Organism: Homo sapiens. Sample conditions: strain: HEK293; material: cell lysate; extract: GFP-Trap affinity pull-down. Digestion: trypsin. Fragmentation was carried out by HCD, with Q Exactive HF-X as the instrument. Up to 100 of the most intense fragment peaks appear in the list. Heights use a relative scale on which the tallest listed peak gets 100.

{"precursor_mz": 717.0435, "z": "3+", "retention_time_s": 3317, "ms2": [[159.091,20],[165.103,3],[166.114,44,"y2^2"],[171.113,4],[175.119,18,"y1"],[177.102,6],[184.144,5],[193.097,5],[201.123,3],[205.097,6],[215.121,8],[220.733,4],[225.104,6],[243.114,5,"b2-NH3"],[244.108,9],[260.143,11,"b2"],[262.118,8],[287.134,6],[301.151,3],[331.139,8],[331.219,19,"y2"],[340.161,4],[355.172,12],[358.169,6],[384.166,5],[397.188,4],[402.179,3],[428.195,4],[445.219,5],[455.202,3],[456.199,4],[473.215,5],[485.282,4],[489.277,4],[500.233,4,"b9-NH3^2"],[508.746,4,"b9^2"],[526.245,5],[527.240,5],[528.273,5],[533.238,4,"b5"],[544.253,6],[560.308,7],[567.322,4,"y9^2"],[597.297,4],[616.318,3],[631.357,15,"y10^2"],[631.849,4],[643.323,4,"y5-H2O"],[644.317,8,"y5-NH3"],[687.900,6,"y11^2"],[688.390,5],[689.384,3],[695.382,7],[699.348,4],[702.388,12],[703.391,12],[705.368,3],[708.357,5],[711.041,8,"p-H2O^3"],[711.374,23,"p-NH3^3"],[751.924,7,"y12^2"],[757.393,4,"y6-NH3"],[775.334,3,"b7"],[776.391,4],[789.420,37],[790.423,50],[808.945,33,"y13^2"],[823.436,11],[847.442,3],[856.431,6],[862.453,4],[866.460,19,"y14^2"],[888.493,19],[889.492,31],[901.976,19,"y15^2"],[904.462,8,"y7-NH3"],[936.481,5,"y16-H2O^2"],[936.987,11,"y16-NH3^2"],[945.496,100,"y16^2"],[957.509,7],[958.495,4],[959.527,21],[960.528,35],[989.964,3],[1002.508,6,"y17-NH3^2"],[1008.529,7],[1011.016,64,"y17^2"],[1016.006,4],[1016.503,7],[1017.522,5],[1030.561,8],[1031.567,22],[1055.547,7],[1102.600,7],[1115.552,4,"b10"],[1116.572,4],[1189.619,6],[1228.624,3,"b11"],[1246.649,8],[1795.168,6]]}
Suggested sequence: KMSADNQLQVIFITNDRR (0.99)
Modifications: none
Calculated monoisotopic mass: 2148.1110 Da
Intensity explained: 44%
Bond coverage: 13 of 17
Source protein: Exosome complex exonuclease RRP44 (DIS3, Q9Y2L1)
Species: Homo sapiens
Precursor neutral mass: 2148.109 Da
Order taken from the database: F12-D16
Likely also present: WGSAAAVSAAAAAATR/2 at m/z 716.37, with b2 244.108, b3 331.139, b4 402.179, b5 473.215, y5 489.277, b6 544.253, y8 702.388, y9 789.420, y10 888.493, y11 959.527, y12 1030.561